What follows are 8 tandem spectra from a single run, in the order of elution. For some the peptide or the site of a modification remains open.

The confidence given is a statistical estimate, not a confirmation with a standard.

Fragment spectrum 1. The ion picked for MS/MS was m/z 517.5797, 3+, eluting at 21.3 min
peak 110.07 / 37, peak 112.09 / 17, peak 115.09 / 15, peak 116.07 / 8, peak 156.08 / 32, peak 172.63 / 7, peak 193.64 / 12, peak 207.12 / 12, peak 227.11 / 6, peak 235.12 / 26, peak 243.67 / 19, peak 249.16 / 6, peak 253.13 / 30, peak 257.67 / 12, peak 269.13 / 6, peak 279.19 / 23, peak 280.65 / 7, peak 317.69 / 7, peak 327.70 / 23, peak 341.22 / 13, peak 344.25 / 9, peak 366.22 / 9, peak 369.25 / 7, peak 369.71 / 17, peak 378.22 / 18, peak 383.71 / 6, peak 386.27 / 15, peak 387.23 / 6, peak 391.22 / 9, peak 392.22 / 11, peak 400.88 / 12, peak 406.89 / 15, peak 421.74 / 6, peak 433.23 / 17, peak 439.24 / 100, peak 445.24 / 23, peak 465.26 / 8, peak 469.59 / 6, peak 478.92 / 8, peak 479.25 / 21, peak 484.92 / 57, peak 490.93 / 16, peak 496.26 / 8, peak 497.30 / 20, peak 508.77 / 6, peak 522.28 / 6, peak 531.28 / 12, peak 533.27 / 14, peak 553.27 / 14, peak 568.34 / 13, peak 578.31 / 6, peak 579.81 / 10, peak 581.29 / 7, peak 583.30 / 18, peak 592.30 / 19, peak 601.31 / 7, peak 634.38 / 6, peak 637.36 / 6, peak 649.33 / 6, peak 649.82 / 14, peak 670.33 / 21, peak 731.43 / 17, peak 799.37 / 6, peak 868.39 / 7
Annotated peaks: y1 +H at 156.08; y2 +P at 253.13; y4 +SR at 496.26; y5 +S at 583.30; y6 +S at 670.33; y7 +E at 799.37; b1 +(tmt)-R at 386.27; b1^2 at 193.64; b2^2 +Q at 257.67; y2-18 at 235.12; y3-18 at 391.22; y8-98 at 868.39; b2-17 at 497.30; b2-17^2 at 249.16; b3-17 at 568.34; b4-98^2 at 327.70; b5-98^2 at 392.22; b7-98^2 at 479.25; precursor-98^3 at 484.92; imm H at 110.07; imm R-17 at 112.09
Ranked matches:
1. (tmt)-RQAS(ph)ESSSRPH - firm
Elemental formula: C56[13C]4H101N21[15N]O24P
Precursor error: -1.8 ppm
Precursor neutral mass: 1549.717 Da

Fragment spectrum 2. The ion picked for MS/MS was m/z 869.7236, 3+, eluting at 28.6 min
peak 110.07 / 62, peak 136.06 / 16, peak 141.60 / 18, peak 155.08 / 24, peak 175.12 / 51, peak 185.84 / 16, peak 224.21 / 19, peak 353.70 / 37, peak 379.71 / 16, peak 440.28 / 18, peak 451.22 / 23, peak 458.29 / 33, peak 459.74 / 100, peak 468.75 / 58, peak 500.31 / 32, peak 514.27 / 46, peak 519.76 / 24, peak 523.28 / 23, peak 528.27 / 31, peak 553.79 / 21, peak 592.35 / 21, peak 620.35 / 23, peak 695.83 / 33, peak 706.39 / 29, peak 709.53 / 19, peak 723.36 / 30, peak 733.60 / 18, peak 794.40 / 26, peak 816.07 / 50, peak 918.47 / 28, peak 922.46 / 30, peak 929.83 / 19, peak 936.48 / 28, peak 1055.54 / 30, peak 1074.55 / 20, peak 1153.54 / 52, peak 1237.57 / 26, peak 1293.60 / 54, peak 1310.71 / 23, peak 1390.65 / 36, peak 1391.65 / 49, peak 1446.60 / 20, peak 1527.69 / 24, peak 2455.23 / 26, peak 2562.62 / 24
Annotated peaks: y1 +R at 175.12; y7 at 723.36; y8 +A at 794.40; y9 +Q at 922.46; y12 +GSS at 1153.54; b2 +(tmt)-NR at 500.31; y14-64 at 1293.60; y15-64 at 1390.65; b3-17 at 620.35; b4-98 at 706.39; b4-98^2 at 353.70; b6-98 at 918.47; b6-98^2 at 459.74; b7-98 at 1055.54; b7-98^2 at 528.27; imm H at 110.07; y15-64 13C at 1391.65
Ranked matches:
1. (tmt)-NRHS(ph)PDHPGM(ox)GSSQASSSSSLR - good
Elemental formula: C97[13C]4H165N35[15N]O41PS
Precursor error: -0.2 ppm
Precursor neutral mass: 2606.149 Da

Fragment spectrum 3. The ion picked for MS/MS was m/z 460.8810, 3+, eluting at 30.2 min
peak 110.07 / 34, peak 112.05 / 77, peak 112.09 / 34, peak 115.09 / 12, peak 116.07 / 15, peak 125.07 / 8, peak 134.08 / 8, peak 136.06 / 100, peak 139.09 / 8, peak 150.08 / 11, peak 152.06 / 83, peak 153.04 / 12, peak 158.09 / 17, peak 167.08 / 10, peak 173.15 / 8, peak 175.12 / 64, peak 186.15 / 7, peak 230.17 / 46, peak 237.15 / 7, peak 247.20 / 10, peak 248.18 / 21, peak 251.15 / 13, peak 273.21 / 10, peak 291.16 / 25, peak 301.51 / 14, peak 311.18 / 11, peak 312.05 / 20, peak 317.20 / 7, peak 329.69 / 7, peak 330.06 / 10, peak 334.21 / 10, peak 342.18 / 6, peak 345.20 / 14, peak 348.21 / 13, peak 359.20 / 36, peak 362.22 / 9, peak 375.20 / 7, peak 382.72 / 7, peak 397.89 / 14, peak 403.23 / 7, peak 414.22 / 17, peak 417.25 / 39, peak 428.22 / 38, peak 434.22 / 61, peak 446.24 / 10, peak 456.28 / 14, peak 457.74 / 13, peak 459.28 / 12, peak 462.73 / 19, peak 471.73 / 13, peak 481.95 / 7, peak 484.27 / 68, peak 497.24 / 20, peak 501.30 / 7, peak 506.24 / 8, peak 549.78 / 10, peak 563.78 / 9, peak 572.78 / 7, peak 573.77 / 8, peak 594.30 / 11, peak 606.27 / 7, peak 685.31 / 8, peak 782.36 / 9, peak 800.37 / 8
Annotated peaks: y1 +R at 175.12; y3 +PS at 359.20; b1 +(tmt)-D at 345.20; b2 +R at 501.30; b2^2 at 251.15; b4^2 +PP at 348.21; b5^2 +C(cam) at 428.22; y1-17 at 158.09; y3-17 at 342.18; y6-98 at 685.31; y7-98 at 782.36; b2-17 at 484.27; b3-17^2 at 291.16; b6-98^2 at 462.73; a1 at 317.20; imm R-17 at 112.09; whole tag at 230.17
Ranked matches:
1. (tmt)-DRPPC(cam)S(ph)PSR - firm
Elemental formula: C50[13C]4H91N17[15N]O20PS
Precursor error: -0.6 ppm
Precursor neutral mass: 1379.621 Da

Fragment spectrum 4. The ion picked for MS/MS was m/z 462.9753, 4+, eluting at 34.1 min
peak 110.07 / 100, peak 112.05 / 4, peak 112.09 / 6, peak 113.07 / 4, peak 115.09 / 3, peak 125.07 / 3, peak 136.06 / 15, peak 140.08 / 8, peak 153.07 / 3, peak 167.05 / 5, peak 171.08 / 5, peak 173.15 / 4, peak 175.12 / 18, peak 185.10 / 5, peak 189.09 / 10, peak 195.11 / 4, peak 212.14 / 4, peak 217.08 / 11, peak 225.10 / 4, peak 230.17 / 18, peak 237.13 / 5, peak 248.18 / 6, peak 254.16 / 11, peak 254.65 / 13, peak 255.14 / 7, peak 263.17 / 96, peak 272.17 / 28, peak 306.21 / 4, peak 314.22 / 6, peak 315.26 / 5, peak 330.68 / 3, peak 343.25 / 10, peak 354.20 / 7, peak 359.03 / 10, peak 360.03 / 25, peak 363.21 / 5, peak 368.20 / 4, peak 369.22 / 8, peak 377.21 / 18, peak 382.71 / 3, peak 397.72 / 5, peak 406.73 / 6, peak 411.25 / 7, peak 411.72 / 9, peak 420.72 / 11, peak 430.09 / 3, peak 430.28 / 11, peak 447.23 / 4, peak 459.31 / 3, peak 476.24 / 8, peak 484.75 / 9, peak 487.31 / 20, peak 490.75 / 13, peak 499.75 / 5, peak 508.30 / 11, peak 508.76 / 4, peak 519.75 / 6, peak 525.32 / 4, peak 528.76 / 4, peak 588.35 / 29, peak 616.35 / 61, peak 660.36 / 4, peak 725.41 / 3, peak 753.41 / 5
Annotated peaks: y1 +R at 175.12; y2 +P at 272.17; y4 +PR at 525.32; y4^2 at 263.17; b1 +(tmt)-L at 343.25; b2 +S at 430.28; b3 +G at 487.31; b4 +E at 616.35; b5 +H at 753.41; b5^2 at 377.21; b6^2 +S at 420.72; b8^2 +ES at 528.76; y2-18 at 254.16; y2-17 at 255.14; y3-17 at 411.25; y4-17 at 508.30; y4-17^2 at 254.65; y9-98^2 at 499.75; b5-18^2 at 368.20; b6-18^2 at 411.72; b7-18^2 at 476.24; b8-18^2 at 519.75; a1 at 315.26; a3 at 459.31; a4 at 588.35; a5 at 725.41; int. SE-28 at 189.09; int. SE at 217.08; int. HS at 225.10; imm H at 110.07; imm R-17 at 112.09; whole tag at 230.17
Ranked matches:
1. (tmt)-LSGEHSESST(ph)PRPR - fair
2. (tmt)-LSGEHS(ph)ESSTPRPR - speculative
3. (tmt)-LSGEHSES(ph)STPRPR - speculative
Localization is not certain.
Precursor neutral mass: 1847.872 Da

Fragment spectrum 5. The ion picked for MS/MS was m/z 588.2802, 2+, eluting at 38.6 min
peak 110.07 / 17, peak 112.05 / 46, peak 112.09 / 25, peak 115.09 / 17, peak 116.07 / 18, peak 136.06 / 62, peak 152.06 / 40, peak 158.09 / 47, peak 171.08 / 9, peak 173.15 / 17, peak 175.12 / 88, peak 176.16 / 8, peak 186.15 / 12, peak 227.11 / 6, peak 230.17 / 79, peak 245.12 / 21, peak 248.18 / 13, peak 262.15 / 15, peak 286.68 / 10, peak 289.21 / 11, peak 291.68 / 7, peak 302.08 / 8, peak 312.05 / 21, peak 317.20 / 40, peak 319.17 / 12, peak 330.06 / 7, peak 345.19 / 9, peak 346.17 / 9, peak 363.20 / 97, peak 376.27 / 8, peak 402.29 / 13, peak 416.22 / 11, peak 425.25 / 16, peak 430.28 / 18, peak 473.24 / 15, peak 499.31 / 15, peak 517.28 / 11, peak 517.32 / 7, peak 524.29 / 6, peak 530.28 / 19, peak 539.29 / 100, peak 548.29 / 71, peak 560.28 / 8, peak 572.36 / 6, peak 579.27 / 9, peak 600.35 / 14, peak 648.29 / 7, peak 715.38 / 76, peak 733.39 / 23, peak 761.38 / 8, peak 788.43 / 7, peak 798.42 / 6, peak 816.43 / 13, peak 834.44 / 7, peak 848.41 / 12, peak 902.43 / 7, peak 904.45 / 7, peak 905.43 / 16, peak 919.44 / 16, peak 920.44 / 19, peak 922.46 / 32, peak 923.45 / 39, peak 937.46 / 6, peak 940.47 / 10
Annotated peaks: y1 +R at 175.12; y2 +S at 262.15; y3 +T at 363.20; y5 +TD at 579.27; b1 +(tmt)-S at 317.20; b2 +L at 430.28; y1-17 at 158.09; y2-17 at 245.12; y3-18 at 345.19; y3-17 at 346.17; y6-98 at 648.29; y7-98 at 761.38; b3-98 at 499.31; b4-98 at 600.35; b5-98 at 715.38; b6-98 at 816.43; a1 at 289.21; a2 at 402.29; precursor-98^2 at 539.29; imm R-17 at 112.09; whole tag at 230.17
Ranked matches:
1. (tmt)-SLS(ph)TDTSR - good
2. (tmt)-SLST(ph)DTSR - speculative
Localization is not certain.
Elemental formula: C41[13C]4H80N12[15N]O21P
Precursor error: +2.1 ppm
Precursor neutral mass: 1174.546 Da

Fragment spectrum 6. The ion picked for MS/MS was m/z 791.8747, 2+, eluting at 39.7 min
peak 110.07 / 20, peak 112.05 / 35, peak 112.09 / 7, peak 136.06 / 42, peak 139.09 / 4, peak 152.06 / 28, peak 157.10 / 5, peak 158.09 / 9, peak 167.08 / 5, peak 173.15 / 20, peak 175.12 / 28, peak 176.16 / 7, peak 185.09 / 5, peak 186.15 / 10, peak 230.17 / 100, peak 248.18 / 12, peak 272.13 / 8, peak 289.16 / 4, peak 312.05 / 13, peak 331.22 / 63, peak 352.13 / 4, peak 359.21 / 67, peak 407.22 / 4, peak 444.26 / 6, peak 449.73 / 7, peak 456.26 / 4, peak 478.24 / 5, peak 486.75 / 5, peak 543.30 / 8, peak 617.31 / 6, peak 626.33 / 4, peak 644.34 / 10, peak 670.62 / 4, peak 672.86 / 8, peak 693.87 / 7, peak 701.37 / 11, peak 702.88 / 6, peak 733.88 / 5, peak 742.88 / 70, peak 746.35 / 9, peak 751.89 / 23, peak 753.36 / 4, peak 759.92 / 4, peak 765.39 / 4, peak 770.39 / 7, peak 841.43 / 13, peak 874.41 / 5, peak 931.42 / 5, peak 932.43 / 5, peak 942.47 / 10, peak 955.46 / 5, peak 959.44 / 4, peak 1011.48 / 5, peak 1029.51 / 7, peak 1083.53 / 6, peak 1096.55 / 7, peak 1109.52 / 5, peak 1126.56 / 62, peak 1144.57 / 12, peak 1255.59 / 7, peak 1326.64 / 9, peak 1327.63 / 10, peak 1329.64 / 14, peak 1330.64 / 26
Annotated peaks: y1 +R at 175.12; y2 +N at 289.16; y7 at 701.37; b1 +(tmt)-E at 359.21; b2 +P at 456.26; b3 +S at 543.30; b4 +T at 644.34; y1-17 at 158.09; y2-17 at 272.13; y8-98 at 770.39; y10-98 at 942.47; y11-98 at 1029.51; y12-98 at 1126.56; b4-18 at 626.33; b7-98 at 841.43; b9-98 at 955.46; b10-98 at 1083.53; a1 at 331.22; precursor-98^2 at 742.88; int. PS-28 at 157.10; int. PS-18 at 167.08; int. PS at 185.09; imm R-17 at 112.09; whole tag at 230.17
Ranked matches:
1. (tmt)-EPSTAS(ph)GGGQLNR - fair
2. (tmt)-EPST(ph)ASGGGQLNR - speculative
Localization is not certain.
Precursor neutral mass: 1581.735 Da

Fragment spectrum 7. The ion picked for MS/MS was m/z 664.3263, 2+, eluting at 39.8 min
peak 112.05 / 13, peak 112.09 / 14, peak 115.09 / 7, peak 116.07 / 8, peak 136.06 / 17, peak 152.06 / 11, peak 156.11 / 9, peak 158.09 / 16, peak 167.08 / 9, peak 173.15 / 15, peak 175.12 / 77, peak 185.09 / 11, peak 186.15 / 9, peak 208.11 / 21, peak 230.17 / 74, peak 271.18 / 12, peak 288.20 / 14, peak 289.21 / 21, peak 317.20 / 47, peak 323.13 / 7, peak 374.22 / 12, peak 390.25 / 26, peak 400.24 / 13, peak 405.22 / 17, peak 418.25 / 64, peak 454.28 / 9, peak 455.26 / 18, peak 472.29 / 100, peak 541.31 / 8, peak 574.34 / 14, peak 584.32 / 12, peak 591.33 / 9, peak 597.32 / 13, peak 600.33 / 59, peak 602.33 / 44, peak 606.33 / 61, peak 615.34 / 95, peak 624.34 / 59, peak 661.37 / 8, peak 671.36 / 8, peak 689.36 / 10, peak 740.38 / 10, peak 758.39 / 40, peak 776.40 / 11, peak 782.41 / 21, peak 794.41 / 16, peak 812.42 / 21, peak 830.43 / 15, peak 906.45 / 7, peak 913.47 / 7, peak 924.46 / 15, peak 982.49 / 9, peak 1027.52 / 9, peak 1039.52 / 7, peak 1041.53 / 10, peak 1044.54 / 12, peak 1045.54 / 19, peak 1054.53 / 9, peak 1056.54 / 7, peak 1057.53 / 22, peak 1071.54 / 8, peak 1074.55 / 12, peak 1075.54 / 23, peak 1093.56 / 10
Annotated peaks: y1 +R at 175.12; y2 +L at 288.20; y4 +PS at 472.29; b1 +(tmt)-S at 317.20; b2 +T at 418.25; b4 +PS at 602.33; b5 +S at 689.36; y1-17 at 158.09; y2-17 at 271.18; y4-18 at 454.28; y4-17 at 455.26; y5-98 at 541.31; y8-98 at 812.42; y9-98 at 913.47; b2-18 at 400.24; b4-18 at 584.32; b5-18 at 671.36; b6-98 at 758.39; a1 at 289.21; a2 at 390.25; a4 at 574.34; a5 at 661.37; precursor-98^2 at 615.34; int. PS-18 at 167.08; int. PS at 185.09; imm R-17 at 112.09; whole tag at 230.17
Ranked matches:
1. (tmt)-STPSSS(ph)PSLR - firm
Elemental formula: C49[13C]4H92N14[15N]O22P
Precursor error: -0.2 ppm
Precursor neutral mass: 1326.638 Da

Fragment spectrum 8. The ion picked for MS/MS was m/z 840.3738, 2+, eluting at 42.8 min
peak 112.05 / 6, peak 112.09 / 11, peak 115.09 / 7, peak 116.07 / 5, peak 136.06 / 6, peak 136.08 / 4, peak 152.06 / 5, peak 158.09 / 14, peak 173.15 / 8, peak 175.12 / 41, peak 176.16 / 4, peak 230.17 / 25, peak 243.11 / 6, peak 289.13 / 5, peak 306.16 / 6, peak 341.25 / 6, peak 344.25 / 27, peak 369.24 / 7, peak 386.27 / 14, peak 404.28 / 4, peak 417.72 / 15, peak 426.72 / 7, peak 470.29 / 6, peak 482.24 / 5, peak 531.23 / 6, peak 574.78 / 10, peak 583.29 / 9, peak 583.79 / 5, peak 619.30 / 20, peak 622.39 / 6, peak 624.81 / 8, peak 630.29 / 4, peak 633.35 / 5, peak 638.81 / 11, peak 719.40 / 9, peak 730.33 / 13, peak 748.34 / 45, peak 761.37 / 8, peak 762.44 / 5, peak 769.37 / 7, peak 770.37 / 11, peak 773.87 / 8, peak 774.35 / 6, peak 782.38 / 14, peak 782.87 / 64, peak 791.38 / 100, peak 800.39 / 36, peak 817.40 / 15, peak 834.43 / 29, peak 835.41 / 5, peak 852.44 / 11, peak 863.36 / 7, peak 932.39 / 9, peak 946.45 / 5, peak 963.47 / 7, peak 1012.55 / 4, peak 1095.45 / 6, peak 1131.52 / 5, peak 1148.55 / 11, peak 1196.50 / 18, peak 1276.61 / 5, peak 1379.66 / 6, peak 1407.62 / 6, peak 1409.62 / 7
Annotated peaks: y1 +R at 175.12; y2 +M at 306.16; y5 +ANQ at 619.30; y6 +E at 748.34; y7 +D at 863.36; b1 +(tmt)-R at 386.27; b6^2 at 531.23; y1-17 at 158.09; y2-17 at 289.13; y6-18 at 730.33; y8-98 at 932.39; y9-98 at 1095.45; y10-98 at 1196.50; b2-17 at 470.29; b3-17 at 633.35; b4-98 at 719.40; b5-98 at 834.43; b5-98^2 at 417.72; b6-98 at 963.47; b6-98^2 at 482.24; b8-98 at 1148.55; b8-98^2 at 574.78; b9-98 at 1276.61; b9-98^2 at 638.81; a3 at 622.39; precursor-98^2 at 791.38; int. NQ at 243.11; imm R-17 at 112.09; imm Y at 136.08; whole tag at 230.17
Ranked matches:
1. (tmt)-RTYS(ph)DEANQMR - firm
Elemental formula: C62[13C]4H108N20[15N]O26PS
Precursor error: -0.4 ppm
Precursor neutral mass: 1678.733 Da

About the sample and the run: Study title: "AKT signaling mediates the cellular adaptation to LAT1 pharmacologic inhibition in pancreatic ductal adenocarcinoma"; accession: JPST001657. Biological source: Homo sapiens. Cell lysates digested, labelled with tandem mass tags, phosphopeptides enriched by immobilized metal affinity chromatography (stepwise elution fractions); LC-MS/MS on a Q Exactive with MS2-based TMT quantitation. Protease for the digest: trypsin. For these measurements the instrument was Q Exactive.